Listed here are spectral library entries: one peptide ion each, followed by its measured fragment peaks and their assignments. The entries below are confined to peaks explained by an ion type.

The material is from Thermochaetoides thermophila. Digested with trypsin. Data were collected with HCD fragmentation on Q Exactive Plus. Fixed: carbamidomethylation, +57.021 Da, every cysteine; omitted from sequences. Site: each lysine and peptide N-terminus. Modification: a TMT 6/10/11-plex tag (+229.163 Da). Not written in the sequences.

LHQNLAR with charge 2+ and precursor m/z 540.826
110.071 11 imm(H)
112.087 8 imm(R-NH3)
158.092 11 y1-NH3
175.119 88 y1
229.129 10 y2-NH3
230.170 68 cleaved tag
246.155 7 y2
315.258 29 a1
343.253 45 b1
359.239 6 y3
361.710 88 b4++
369.703 15 y6++
418.252 40 b5++
452.318 5 a2
453.770 15 b6++
456.255 7 y4-NH3
473.282 9 y4
480.312 31 b2
531.821 14 p-H2O++
532.314 39 p-NH3++
601.340 28 y5
608.371 18 b3
694.416 6 a4
721.370 9 y6-NH3
722.417 30 b4
738.399 100 y6
807.503 13 a5
835.498 32 b5
878.539 8 a6
906.537 42 b6
Confidence: 99%

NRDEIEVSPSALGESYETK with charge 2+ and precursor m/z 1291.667
230.169 43 cleaved tag
376.275 33 y1
477.321 40 y2
598.311 7 b3-NH3
606.364 11 y3
615.341 18 b3
744.384 15 b4
769.427 15 y4
856.461 32 y5
969.484 11 b6-NH3
986.508 38 b6
1042.523 26 y7
1085.575 15 b7
1154.595 8 b8-H2O
1155.597 17 y8
1172.607 17 b8
1282.663 44 p-H2O++
1283.157 100 p-NH3++
1410.721 23 y11
1497.763 15 y12
Confidence: 99%

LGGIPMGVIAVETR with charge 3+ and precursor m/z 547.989
157.133 3 int IA-CO
158.092 1 y1-NH3
171.112 2 int GI
175.118 5 y1
185.128 4 int IA
201.105 7 int PM-CO
229.100 5 int PM
230.170 2 cleaved tag
259.139 4 y2-NH3
270.181 2 int GVI
276.166 18 y2
284.196 1 int VIA
286.121 16 int PMG
341.218 2 int GVIA
343.253 3 b1
344.702 1 y6++
385.189 3 int PMGV
388.181 1 y3-NH3
400.274 2 b2
405.208 7 y3
429.302 1 a3
457.296 25 b3
504.276 26 y4
536.791 2 y10++
542.385 25 a4
570.380 100 b4
575.313 59 y5
667.434 2 b5
671.374 1 y6-NH3
688.397 52 y6
770.478 3 a6
787.466 7 y7
798.473 9 b6
827.493 2 a7
844.487 41 y8
855.494 56 b7
926.566 6 a8
954.562 23 b8
975.528 15 y9
1072.582 3 y10
Confidence: 99%